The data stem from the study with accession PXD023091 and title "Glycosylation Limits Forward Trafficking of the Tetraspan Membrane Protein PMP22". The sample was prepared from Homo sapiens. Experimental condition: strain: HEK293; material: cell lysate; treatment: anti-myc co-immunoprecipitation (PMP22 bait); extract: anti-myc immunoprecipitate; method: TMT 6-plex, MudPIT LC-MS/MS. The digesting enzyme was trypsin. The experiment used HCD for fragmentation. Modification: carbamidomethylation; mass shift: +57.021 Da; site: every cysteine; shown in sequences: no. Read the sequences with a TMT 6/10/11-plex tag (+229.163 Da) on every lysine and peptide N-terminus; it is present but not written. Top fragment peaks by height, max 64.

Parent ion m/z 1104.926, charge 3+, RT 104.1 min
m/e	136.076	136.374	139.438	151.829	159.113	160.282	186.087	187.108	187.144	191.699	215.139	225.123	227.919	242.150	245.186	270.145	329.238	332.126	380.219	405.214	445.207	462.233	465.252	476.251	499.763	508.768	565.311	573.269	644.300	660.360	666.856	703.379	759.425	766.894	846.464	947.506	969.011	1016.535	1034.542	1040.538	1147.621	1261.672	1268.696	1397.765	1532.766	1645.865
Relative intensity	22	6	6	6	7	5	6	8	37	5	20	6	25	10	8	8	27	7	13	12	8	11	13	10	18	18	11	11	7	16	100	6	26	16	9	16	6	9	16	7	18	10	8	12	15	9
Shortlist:
* VPSM(+15.99)VSTSLNAEALQYLQGYLQAASVTLL	high, 90%
Matched intensity: 38%; Bonds covered: 11 of 28; From protein: Exportin-2 (CSE1L, P55060); Taxon: Homo sapiens; Order not fixed by the main ion series: P2-M4, A11-A13, Q15-T27
Peaks accounted for: 136.08 (Imm-Y), 245.19 (y2), 329.24 (b1), 332.13 (internal PSM(+15.99)), 405.21 (internal LQY), 462.23 (internal YLQG), 476.25 (internal ALQY), 660.36 (b4), 759.43 (b5), 846.46 (b6), 947.51 (b7), 1016.54 (b8-H2O), 1034.54 (b8), 1147.62 (b9), 1261.67 (b10), 1268.70 (b11-CH4SO), 1532.77 (b13), 1645.87 (b14)